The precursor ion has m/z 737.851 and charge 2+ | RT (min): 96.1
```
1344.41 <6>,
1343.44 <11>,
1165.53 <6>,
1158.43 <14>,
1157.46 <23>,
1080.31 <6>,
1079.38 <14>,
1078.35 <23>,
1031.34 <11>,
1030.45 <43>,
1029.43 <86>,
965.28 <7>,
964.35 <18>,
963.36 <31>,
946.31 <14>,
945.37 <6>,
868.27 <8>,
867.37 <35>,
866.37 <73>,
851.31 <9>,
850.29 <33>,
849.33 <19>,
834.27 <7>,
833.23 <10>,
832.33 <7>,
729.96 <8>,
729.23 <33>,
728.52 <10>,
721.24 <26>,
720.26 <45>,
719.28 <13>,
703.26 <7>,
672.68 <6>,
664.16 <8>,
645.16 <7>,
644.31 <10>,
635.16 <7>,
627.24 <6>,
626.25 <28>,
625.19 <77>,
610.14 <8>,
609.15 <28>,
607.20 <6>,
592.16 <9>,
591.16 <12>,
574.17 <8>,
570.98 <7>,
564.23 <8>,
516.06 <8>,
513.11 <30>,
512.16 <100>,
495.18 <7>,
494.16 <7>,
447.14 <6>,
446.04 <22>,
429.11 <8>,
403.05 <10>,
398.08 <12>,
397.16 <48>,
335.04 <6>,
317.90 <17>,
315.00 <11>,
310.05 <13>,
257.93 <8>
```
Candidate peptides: {"MGEQYQLLDSYK": "99%"}
Mods: none | Molecular formula: C65H99N15O22S | Monoisotopic mass: 1473.6810 Da | Species: Escherichia coli | Measured neutral mass: 1473.687 Da | Order taken from the database: G2-E3, Q6-L7, Y11-K12
Peak annotations:
310.05  y_2
317.90  b_3
397.16  y_3
398.08  y_3 M+1
429.11  b_4-NH3
446.04  b_4
447.14  b_4 M+1
494.16  y_4-H2O
512.16  y_4
513.11  y_4 M+1
591.16  b_5-H2O
607.20  y_5-H2O
609.15  b_5
610.14  b_5 M+1
625.19  y_5
626.25  y_5 M+1
719.28  b_6-H2O
720.26  b_6-NH3 or y_6-H2O
729.23  precursor-H2O++
832.33  b_7-H2O
833.23  b_7-NH3
834.27  b_7-NH3 M+1
849.33  y_7-NH3
850.29  b_7
851.31  b_7 M+1
866.37  y_7
867.37  y_7 M+1
945.37  b_8-H2O
946.31  b_8-NH3
963.36  b_8
964.35  b_8 M+1
1029.43  y_8
1030.45  y_8 M+1
1078.35  b_9
1079.38  b_9 M+1
1157.46  y_9
1158.43  y_9 M+1
1165.53  b_10
1343.44  y_11
1344.41  y_11 M+1

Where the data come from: Taxon: Escherichia coli. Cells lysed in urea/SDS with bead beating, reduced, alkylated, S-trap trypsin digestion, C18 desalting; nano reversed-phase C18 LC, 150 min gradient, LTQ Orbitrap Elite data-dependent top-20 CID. Recorded for this sample: material: cells. Protein cleavage by trypsin. Fragmentation: CID; instrument: LTQ Orbitrap Elite. Fragment masses are of low resolution, good to about 0.5 m/z.